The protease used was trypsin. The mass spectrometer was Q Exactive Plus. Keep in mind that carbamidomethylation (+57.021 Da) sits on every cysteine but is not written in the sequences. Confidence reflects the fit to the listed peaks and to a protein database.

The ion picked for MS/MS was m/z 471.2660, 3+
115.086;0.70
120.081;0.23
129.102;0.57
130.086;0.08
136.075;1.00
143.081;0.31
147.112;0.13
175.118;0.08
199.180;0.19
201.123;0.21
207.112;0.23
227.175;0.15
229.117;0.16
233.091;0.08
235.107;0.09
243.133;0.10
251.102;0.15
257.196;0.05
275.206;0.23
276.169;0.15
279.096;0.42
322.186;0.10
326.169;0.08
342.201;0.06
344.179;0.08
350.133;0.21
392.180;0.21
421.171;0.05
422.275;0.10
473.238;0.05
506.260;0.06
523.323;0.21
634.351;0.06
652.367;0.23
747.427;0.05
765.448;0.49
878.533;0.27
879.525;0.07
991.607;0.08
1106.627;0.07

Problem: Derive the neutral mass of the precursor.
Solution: The expression (m/z − 1.00728) × 3 evaluates to 1410.776 Da.

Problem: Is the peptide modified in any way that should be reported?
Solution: No, none to report.

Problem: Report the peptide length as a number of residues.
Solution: 12 residues.

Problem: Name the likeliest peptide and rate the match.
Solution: AAYDLILETFKK
Probability correct: 0.99
Next best: none found

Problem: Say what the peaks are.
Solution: 115.086: a2 | 120.081: imm(F) | 129.102: y1-H2O | 130.086: y1-NH3 | 136.075: imm(Y) | 143.081: b2 | 147.112: y1 | 199.180: int(LI-CO) | 201.123: int(DL-CO) | 207.112: int(AY-CO) | 227.175: int(LI) | 229.117: int(DL) | 235.107: int(AY) | 243.133: int(LE) | 251.102: int(YD-CO) | 257.196: y2-H2O | 275.206: y2 | 276.169: int(FK) | 279.096: int(YD) | 326.169: int(LET-H2O) | 342.201: int(DLI) | 344.179: int(LET) | 350.133: int(AYD) | 392.180: int(YDL) | 421.171: b4 | 422.275: y3 | 506.260: int(ETFK) | 523.323: y4 | 634.351: y5-H2O | 652.367: y5 | 765.448: y6 | 878.533: y7 | 991.607: y8

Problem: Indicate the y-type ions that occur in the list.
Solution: y1, y2, y3, y4, y5, y6, y7 and y8.

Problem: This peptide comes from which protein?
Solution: GrpE protein homolog (PTTT1_LOCUS39085, A0A8J9X6S9), residues 31 to 42.

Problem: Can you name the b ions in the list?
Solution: b2 and b4.